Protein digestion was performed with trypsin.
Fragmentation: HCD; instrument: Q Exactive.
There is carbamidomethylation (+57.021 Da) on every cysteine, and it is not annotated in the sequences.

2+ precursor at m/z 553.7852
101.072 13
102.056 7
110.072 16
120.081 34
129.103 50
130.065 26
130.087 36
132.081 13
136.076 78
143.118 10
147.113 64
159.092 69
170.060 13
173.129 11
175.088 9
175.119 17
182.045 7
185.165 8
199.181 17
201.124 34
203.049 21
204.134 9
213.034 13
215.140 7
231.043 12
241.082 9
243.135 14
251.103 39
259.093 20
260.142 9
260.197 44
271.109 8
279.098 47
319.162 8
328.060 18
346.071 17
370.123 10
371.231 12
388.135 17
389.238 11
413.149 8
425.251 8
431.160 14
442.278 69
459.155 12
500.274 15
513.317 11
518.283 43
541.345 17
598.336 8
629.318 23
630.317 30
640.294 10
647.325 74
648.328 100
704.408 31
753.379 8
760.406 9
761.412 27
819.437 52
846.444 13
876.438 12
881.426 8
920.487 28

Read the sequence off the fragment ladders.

With a charge of 2+, the precursor at m/z 553.7852 amounts to 1105.556 Da as a neutral molecule.

The y-ion series, read from the C-terminus, with a start of 19.018 (water plus a proton):
y1 175.119: +156.101 = R
y 442.278: +267.159 = residues left unassigned
y 541.345: +99.067 = V
y 704.408: +163.063 = Y
y 819.437: +115.029 = D
y 920.487: +101.050 = T
Gap from the last y ion to MH+: 186.08 = W

Sequence with mass gaps: WTDYV<267.159>R.

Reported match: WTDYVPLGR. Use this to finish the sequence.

Gap 267.159 -> PLG (267.158)
Whole peptide: calculated 1105.556 Da, measured 1105.556.

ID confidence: 0.99
Interpreted peaks: 136.076 (immonium Y), 159.092 (immonium W), 175.119 (y1), 260.142 (a2), 425.251 (y4-NH3), 442.278 (y4), 541.345 (y5), 704.408 (y6), 819.437 (y7), 920.487 (y8)